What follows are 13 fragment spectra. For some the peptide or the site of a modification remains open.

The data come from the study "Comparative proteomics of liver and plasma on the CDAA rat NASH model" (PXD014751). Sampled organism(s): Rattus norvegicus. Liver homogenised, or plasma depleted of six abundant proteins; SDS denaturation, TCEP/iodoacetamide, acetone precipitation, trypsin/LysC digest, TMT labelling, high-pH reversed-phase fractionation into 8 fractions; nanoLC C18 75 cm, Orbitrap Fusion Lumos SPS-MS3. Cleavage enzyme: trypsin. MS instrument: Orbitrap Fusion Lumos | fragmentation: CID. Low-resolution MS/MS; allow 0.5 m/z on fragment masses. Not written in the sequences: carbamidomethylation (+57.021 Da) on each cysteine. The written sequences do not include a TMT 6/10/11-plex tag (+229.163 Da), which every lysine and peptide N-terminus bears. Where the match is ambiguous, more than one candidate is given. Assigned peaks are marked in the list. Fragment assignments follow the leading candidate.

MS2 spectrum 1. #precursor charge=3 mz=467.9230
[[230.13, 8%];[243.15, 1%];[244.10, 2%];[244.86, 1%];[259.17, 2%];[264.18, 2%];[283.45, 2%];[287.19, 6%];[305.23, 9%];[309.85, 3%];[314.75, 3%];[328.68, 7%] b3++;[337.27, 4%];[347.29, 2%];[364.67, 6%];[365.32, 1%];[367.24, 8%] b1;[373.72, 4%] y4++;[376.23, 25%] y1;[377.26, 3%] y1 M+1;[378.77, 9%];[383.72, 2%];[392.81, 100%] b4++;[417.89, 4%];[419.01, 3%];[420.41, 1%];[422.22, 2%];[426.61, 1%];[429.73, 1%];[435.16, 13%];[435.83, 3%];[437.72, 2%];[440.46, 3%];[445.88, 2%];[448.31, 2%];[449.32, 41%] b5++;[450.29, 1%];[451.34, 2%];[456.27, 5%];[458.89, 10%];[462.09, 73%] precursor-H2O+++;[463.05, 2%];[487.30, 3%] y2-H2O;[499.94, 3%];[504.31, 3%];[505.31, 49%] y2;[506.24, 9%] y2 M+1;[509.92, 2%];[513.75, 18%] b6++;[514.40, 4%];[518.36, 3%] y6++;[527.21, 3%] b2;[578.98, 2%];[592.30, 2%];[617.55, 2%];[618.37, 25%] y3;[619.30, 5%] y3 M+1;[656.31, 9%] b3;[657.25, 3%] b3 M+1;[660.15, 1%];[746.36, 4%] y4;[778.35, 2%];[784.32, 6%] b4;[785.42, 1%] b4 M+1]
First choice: HCEQLEK
Match confidence: 0.99
Elemental formula: C54[13C]8H102N14[15N]2O18S
Matched intensity: 74%
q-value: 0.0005

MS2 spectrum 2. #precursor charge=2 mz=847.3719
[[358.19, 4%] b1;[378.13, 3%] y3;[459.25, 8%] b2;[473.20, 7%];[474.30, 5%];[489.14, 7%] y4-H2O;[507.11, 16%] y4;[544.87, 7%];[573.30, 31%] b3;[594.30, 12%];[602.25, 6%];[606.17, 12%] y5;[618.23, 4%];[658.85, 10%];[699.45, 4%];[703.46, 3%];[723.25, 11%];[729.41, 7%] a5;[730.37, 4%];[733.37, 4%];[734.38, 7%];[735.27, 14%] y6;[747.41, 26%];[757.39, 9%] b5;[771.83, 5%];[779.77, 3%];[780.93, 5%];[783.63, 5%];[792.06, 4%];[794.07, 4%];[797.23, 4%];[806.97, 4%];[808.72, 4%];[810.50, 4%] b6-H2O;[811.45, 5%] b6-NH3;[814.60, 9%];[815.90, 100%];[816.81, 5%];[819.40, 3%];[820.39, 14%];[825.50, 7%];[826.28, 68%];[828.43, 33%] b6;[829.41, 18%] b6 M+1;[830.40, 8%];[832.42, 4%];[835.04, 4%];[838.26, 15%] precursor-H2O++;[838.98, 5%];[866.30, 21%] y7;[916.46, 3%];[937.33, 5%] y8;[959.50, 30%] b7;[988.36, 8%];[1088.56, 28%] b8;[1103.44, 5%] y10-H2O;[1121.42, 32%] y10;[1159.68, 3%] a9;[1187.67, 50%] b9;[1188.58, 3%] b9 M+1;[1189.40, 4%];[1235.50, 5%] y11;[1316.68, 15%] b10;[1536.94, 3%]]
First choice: QTNPSAMEVEEDD
Match confidence: 0.99
Elemental formula: C65[13C]4H109N16[15N]O30S
Matched intensity: 49%
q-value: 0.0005

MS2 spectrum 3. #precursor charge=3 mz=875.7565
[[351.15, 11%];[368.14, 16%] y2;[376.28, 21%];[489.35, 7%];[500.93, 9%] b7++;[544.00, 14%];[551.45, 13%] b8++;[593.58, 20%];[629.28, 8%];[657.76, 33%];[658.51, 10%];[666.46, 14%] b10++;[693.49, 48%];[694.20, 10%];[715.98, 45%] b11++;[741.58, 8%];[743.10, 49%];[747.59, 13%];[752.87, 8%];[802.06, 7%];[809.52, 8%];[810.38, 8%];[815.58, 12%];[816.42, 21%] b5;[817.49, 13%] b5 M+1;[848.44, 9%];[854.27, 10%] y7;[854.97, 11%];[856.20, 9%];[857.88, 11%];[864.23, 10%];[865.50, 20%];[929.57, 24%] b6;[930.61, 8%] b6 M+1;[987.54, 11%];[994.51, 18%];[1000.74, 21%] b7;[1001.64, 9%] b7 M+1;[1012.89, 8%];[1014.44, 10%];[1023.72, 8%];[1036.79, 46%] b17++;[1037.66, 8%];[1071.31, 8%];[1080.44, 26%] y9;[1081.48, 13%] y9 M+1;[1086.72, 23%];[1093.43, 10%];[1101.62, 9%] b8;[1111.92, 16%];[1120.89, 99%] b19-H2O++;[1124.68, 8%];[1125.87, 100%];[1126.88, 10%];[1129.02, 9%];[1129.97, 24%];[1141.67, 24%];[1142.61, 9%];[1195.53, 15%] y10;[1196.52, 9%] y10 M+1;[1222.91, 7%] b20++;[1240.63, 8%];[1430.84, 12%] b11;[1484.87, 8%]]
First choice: LVCLTLATDDVDPEGNESVWY
Match confidence: 0.90
Elemental formula: C113[13C]4H178N25[15N]O40S
Matched intensity: 39%
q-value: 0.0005

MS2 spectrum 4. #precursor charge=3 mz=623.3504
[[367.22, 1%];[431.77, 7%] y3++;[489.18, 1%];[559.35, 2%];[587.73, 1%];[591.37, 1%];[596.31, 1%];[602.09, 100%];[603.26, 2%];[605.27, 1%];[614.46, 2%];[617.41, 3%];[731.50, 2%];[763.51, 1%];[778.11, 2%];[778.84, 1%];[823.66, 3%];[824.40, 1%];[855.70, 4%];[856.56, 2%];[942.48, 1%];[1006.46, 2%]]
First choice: ISM[+15.9949]GQEDEKK
Match confidence: 0.90
Elemental formula: C71[13C]12H141N16[15N]3O26S
Matched intensity: 5%
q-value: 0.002

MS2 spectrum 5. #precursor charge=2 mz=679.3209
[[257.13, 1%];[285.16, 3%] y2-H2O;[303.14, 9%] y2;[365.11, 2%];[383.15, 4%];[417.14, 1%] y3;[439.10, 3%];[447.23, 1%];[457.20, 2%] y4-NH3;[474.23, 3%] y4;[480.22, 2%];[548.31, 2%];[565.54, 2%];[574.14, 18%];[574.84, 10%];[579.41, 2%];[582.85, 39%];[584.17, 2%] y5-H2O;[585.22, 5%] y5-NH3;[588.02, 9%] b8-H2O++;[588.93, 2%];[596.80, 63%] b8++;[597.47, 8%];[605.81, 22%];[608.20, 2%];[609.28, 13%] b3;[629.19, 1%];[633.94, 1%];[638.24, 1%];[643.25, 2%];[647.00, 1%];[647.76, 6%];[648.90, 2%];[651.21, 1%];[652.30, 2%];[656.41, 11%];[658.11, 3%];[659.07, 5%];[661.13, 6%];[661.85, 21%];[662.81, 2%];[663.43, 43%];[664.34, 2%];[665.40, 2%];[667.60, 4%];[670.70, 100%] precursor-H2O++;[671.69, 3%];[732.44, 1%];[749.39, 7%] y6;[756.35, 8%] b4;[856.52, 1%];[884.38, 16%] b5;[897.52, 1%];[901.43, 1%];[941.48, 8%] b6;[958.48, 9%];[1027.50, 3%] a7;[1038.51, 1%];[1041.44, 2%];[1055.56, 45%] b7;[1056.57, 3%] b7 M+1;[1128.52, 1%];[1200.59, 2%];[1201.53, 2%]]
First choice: SYEFQGNHF
Match confidence: 0.99
Elemental formula: C60[13C]4H85N14[15N]O18
Matched intensity: 53%
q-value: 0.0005

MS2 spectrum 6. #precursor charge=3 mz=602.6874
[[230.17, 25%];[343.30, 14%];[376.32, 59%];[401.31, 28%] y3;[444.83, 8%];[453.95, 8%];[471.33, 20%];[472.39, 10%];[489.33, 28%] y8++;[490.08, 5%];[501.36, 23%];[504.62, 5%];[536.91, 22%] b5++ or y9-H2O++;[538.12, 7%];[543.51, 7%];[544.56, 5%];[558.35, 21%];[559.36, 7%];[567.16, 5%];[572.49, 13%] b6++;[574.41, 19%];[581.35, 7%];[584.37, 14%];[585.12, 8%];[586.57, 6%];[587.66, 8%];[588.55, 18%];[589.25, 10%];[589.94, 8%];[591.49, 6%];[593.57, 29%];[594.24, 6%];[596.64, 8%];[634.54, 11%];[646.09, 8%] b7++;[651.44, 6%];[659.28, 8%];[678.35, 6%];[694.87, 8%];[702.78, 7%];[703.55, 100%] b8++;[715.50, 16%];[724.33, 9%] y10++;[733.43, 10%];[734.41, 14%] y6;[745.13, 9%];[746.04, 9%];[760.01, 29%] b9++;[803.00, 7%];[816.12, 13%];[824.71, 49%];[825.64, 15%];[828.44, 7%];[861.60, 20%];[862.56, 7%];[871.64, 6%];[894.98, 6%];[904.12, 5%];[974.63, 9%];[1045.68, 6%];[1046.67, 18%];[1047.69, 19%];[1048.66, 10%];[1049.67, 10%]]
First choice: EKINEAFDLLR
Match confidence: 0.99
Elemental formula: C76[13C]8H138N18[15N]2O23
Matched intensity: 27%
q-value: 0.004

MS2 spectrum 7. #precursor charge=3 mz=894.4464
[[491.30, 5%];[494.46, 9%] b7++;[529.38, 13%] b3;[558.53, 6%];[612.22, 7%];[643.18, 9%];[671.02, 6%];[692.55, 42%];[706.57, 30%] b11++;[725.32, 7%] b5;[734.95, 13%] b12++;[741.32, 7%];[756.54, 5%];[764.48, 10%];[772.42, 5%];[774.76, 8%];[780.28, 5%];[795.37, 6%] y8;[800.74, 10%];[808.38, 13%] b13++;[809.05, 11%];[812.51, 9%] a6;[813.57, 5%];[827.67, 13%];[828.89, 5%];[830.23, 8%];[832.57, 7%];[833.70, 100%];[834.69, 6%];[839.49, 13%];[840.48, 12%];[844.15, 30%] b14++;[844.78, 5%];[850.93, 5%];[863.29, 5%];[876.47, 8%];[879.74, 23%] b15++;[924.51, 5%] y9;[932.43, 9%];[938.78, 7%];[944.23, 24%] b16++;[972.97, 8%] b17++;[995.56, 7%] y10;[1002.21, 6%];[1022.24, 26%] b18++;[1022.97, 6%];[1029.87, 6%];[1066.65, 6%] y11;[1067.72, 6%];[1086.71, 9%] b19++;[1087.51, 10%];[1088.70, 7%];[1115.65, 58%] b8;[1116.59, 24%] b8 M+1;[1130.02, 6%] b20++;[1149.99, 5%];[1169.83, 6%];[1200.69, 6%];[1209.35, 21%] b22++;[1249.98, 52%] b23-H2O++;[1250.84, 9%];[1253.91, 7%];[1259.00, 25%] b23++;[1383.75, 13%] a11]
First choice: GLEPVDFQPQAGFAAEGVESGTVF
Match confidence: 0.90
Elemental formula: C119[13C]4H182N27[15N]O39
Matched intensity: 51%
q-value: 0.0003

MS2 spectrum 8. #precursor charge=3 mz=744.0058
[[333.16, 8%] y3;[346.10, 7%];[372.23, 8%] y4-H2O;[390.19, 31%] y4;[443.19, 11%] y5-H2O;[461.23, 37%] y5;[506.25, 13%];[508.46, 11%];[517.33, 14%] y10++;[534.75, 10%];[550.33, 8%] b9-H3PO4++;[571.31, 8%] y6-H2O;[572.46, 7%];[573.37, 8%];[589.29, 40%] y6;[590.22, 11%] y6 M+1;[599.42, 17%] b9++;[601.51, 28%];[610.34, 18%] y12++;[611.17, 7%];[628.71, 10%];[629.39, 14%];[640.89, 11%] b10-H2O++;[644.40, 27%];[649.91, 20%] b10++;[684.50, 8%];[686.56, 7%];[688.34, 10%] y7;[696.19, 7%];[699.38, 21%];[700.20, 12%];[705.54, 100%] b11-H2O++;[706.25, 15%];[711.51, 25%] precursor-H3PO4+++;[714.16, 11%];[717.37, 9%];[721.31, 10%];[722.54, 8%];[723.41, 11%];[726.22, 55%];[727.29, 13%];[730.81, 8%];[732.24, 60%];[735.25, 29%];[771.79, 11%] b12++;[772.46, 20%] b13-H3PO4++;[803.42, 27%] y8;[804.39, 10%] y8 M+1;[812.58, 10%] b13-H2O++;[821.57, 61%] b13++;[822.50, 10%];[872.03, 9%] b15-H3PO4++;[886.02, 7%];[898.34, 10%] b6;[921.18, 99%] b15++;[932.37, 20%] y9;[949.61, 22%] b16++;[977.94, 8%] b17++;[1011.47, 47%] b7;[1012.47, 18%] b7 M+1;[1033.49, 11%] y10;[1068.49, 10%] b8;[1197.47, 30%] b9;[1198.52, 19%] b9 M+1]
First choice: SAIDS[+79.9663]DIGETEDVQAGGTR
Match confidence: 0.50
Other possibilities: S[+79.9663]AIDSDIGETEDVQAGGTR - 0.40

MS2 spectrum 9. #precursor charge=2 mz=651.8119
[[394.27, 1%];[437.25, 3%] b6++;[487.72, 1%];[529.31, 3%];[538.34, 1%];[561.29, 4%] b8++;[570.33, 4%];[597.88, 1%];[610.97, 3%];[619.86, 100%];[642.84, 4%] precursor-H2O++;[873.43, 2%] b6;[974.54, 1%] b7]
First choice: SRAEAETM[+15.9949]Y
Match confidence: 0.80

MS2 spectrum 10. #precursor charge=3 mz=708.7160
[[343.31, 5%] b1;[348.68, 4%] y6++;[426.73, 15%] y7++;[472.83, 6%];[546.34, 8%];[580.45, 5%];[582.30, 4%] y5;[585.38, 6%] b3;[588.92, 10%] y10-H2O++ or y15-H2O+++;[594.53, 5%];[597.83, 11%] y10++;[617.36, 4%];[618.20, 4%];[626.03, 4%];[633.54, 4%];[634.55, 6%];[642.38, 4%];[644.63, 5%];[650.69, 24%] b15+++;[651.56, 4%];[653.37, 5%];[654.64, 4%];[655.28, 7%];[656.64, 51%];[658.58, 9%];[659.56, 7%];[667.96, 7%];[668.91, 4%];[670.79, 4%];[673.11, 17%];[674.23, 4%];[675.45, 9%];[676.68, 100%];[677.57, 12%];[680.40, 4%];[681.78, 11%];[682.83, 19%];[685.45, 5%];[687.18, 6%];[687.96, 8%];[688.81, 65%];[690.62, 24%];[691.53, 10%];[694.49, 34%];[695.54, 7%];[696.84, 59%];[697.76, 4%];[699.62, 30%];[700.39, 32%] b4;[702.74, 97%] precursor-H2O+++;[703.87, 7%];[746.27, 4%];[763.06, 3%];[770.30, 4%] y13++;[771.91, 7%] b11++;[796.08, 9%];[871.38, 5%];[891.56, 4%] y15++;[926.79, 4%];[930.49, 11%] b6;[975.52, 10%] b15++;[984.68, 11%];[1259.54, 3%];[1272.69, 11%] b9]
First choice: LLEDTENLDRNPGRPR
Match confidence: 0.99
Elemental formula: C86[13C]4H151N28[15N]O30
Matched intensity: 29%
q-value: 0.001

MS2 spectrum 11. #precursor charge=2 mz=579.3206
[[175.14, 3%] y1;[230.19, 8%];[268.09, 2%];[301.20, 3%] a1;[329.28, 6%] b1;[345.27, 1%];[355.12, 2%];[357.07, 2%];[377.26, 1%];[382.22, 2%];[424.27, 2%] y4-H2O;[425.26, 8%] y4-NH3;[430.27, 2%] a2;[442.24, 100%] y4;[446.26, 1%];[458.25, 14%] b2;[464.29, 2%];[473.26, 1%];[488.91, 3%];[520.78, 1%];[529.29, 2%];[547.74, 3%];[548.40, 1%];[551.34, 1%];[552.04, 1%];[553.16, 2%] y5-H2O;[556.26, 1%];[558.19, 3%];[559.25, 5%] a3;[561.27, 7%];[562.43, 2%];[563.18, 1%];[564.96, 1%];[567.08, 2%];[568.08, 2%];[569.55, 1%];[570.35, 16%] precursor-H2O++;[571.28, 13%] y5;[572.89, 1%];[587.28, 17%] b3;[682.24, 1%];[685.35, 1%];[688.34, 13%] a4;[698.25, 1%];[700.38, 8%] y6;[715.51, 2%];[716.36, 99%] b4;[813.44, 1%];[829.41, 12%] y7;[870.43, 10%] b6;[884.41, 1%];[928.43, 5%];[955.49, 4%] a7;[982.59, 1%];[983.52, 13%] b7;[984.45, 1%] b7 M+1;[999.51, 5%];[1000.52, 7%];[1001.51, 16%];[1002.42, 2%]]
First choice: VEEEPGLR
Match confidence: 0.99
Elemental formula: C47[13C]4H85N12[15N]O17
Matched intensity: 78%
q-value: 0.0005

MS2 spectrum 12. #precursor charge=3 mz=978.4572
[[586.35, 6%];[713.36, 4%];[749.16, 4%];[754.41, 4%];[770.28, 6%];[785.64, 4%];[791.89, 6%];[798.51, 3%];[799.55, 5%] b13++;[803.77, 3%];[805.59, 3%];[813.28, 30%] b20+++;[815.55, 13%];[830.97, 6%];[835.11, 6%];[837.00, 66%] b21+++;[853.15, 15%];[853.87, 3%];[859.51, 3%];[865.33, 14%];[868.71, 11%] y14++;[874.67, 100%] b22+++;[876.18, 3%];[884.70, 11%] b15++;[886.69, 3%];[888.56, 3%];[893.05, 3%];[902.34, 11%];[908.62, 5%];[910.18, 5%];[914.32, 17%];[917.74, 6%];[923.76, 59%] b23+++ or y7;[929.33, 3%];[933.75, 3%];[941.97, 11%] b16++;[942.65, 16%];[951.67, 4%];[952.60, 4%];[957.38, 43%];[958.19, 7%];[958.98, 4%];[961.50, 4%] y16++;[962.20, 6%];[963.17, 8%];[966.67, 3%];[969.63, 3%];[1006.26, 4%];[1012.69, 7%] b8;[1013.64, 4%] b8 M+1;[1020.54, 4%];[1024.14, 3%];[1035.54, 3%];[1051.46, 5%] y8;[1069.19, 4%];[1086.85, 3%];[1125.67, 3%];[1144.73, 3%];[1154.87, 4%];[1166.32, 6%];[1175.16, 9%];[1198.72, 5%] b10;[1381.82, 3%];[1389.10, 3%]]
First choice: SPSIVLADADM[+15.9949]DHAVDQCHEALFF
Match confidence: 0.65

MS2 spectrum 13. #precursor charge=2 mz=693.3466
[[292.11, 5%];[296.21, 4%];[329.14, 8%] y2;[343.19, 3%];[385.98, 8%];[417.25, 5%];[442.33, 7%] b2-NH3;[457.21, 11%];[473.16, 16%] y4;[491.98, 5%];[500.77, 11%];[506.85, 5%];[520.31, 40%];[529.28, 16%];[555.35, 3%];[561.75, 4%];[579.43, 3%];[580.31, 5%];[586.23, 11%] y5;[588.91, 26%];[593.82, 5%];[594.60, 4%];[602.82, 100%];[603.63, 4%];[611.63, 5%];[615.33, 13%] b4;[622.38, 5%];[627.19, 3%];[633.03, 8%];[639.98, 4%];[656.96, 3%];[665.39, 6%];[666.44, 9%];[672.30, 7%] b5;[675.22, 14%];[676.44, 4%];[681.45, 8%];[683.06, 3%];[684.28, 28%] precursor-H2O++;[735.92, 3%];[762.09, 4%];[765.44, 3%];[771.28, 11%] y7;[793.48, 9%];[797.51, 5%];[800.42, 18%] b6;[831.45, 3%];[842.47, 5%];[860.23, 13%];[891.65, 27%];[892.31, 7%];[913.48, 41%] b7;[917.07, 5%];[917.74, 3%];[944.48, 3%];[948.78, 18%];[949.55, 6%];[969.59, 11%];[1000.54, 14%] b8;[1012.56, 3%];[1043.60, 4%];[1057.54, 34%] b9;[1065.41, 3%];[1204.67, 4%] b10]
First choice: NDGVGQISGFY
Match confidence: 0.99
Elemental formula: C59[13C]4H93N14[15N]O20
Matched intensity: 31%
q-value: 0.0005